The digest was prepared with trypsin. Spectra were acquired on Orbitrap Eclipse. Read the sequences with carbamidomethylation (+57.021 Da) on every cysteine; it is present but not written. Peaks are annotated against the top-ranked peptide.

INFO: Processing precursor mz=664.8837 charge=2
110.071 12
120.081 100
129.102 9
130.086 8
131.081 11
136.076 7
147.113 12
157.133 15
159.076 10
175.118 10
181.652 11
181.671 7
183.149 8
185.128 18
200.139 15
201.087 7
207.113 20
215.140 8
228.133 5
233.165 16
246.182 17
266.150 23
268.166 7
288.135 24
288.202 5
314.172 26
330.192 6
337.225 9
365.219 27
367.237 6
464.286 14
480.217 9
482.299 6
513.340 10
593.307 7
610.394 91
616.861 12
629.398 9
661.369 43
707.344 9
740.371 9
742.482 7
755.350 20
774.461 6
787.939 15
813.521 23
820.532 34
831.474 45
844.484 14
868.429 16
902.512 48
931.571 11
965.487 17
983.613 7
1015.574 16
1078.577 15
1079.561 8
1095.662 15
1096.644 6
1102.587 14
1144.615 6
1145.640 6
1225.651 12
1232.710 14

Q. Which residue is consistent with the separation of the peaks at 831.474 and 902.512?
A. Measured gap 71.038 versus residue mass 71.037: a match to alanine (A).

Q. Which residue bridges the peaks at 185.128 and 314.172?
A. The step is 129.044; glutamate (E) has residue mass 129.043 and matches it.

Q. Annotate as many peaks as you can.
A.
175.118: y(1)
661.369: y(5)
774.461: y(6)
831.474: y(7)
902.512: y(8)
185.128: b(2)
314.172: b(3)
157.133: a(2)
268.166: int GLP
120.081: imm. F

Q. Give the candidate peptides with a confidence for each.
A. {"LAELAGLPLFER": "99%"}
Likely interfering peptide: ASFLDQVHFQPLPPAVVK/3 at m/z 665.04, with y(1) 147.113, b(2) 159.076, y(2) 246.182, y(5) 513.340, y(6) 610.394, y(8) 820.532, y(10) 1095.662, y(11) 1232.710